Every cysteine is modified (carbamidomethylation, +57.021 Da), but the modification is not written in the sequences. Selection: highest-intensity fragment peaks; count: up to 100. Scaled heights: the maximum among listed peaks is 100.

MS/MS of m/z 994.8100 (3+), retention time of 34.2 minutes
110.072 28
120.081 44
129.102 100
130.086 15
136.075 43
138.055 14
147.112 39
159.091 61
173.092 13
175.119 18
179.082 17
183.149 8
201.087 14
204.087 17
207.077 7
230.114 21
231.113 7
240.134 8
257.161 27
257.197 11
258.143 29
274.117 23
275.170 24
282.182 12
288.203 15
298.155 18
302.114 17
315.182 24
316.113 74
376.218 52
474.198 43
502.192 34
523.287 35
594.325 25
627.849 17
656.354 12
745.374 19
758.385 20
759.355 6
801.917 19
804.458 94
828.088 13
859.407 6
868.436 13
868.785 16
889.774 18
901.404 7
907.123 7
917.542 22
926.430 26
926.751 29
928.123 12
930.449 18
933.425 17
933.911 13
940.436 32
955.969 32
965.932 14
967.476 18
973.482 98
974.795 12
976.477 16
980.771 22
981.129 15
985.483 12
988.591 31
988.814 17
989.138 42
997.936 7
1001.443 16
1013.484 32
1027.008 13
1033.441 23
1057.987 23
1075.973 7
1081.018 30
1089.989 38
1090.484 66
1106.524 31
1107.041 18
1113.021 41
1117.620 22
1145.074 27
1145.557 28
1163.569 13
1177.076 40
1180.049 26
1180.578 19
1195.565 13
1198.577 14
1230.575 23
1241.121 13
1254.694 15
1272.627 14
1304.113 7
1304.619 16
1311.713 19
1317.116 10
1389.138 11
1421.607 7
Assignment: AEDWKKGDTFSCM(ox)VGHEALPLAFTQK (very strong, 99%)
Molecular formula: C132H200N34O41S2
Backbone bonds with an ion: 19 of 25
From protein: Immunoglobulin heavy constant alpha 1 (IGHA1, P01876)
Residues: 302-327
Residues the ladder does not order: A1-E2, G7-D8, F10-S11, C12-V14, P20-L21
Fragment ions: [(110.072, "imm(H)"), (120.081, "imm(F)"), (129.102, "y1-H2O"), (130.086, "y1-NH3"), (147.112, "y1"), (159.091, "imm(W)"), (173.092, "a2"), (201.087, "b2"), (230.114, "int. TQ"), (257.161, "y2-H2O"), (257.197, "int. KK"), (258.143, "y2-NH3"), (274.117, "int. DW-CO"), (275.170, "y2"), (282.182, "int. ALP"), (302.114, "int. DW"), (315.182, "int. WK"), (316.113, "b3"), (376.218, "y3"), (474.198, "a4"), (502.192, "b4"), (523.287, "y4"), (594.325, "y5"), (627.849, "y11(2+)"), (656.354, "y12(2+)"), (758.385, "b6"), (804.458, "y7"), (859.407, "y15(2+)"), (889.774, "y23(3+)"), (917.542, "y8"), (928.123, "y24(3+)"), (930.449, "b8"), (967.476, "y17-H2O(2+)"), (973.482, "p-CH4SO(3+)"), (976.477, "y17(2+)"), (988.591, "y9"), (988.814, "p-H2O(3+)"), (989.138, "p-NH3(3+)"), (997.936, "b17(2+)"), (1013.484, "b9-H2O"), (1027.008, "y18(2+)"), (1033.441, "b18(2+)"), (1081.018, "y20-CH4SO(2+)"), (1089.989, "b19(2+)"), (1090.484, "b19(2+) iso1"), (1113.021, "y20(2+)"), (1117.620, "y10"), (1145.074, "y21-CH4SO(2+)"), (1177.076, "y21(2+)"), (1230.575, "b22(2+)"), (1241.121, "y22(2+)"), (1254.694, "y11"), (1304.113, "b23(2+)"), (1304.619, "b23(2+) iso1"), (1311.713, "y12")]

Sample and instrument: Sample species: Homo sapiens. The sample: material: urine; clinical group: healthy; extract: protein fraction (ultrafiltration retentate, digested); fraction: fraction 7-9; method: LC-MS/MS, Q Exactive. Which fragmentation method? HCD.